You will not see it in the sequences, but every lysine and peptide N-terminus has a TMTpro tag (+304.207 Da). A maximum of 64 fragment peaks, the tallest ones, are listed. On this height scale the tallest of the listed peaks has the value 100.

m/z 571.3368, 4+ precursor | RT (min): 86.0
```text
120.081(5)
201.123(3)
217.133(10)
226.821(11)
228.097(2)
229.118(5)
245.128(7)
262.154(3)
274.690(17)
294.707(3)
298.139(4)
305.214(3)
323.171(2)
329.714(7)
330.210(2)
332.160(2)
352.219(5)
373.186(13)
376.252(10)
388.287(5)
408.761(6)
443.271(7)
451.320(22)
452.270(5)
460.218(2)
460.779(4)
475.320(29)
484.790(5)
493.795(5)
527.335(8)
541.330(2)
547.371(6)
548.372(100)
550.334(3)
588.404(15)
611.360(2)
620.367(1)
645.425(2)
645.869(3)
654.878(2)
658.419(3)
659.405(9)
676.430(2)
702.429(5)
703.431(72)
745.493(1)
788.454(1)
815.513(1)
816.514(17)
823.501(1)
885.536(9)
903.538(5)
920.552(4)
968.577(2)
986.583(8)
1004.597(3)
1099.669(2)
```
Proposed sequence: AVIDLSTLGTSPFQPK (99%)
Molecular formula: C92[13C]14H174N20[15N]4O30
Theoretical neutral mass: 2281.3179 Da
Error: +0.1 ppm
Matched intensity: 79%
Bond coverage: 12 of 15
Protein match: DNA topoisomerase (ATP-hydrolyzing) (top6A, Q6MJB7)
Position in protein: 171-186
Species: Bdellovibrio bacteriovorus
Observed mass: 2281.318 Da
Stretches of unproven order: L8-S11
Peak assignments: 120.081 (immonium F), 201.123 (LS internal), 217.133 (PF-CO internal), 229.118 (ID internal), 245.128 (PF internal), 274.690 (y2^2), 305.214 (intact tag), 330.210 (y3-NH3^2), 332.160 (SPF internal), 373.186 (PFQ internal), 376.252 (b1), 451.320 (y1), 452.270 (y5-NH3^2), 460.218 (SPFQ internal), 460.779 (y5^2), 475.320 (b2), 548.372 (y2), 588.404 (b3), 658.419 (y3-H2O), 659.405 (y3-NH3), 676.430 (y3), 703.431 (b4), 816.514 (b5), 823.501 (y4), 885.536 (b6-H2O), 903.538 (b6), 920.552 (y5), 986.583 (b7-H2O), 1004.597 (b7), 1099.669 (b8-H2O)

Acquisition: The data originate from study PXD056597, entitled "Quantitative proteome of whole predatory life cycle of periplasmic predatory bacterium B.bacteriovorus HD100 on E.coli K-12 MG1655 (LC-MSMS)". The material is from Bdellovibrio bacteriovorus HD100. The sample: strain: HD100 and K-12 MG1655; material: cell pellet; genotype: wild type; medium: Ca/HEPES buffer. Digestion protease: trypsin. MS instrument: Orbitrap Fusion Lumos.